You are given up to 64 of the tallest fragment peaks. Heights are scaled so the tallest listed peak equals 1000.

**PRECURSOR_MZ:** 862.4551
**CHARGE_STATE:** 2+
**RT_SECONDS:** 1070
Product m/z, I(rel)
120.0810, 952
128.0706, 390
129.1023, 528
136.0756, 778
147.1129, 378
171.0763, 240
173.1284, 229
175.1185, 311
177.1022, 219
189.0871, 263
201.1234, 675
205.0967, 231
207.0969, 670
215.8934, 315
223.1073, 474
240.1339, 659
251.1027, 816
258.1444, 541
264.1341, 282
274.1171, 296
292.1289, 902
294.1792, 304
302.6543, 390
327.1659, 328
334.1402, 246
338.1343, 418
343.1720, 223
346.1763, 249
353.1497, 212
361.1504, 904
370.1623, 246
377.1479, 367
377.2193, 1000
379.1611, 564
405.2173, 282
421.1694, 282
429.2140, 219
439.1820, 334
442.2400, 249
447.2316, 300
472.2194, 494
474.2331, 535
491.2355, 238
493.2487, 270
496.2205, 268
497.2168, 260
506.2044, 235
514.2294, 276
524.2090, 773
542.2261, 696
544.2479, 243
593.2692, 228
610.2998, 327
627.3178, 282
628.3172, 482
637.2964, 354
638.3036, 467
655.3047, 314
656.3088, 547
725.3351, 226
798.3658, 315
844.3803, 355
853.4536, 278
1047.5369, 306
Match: RADVPKADSVVEYFK
Match confidence: highly likely
Molecular formula: C78H122N20O24
Precursor mass error: +0.9 ppm
Intensity explained: 14%
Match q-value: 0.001
From protein: Sucrose-phosphatase (LOC100829936, I1H316)
Protein positions: 298-312
Order not fixed by the main ion series: R1-D3, P5-D8, S9-Y13
Assignments: 147.11: y1 | 294.18: y2 | 343.17: b3 | 442.24: b4 | 853.45: b8 | 129.10: y1-H2O | 120.08: Imm-F | 136.08: Imm-Y

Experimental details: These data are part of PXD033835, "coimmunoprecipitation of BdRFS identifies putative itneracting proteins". The sample was sourced from Brachypodium distachyon. Conditions of this sample: material: leaf; health: healthy; extract: co-immunoprecipitation eluate, in-gel trypsin digest. Cleaved with trypsin. The instrument was Q Exactive HF, and the fragmentation method was HCD.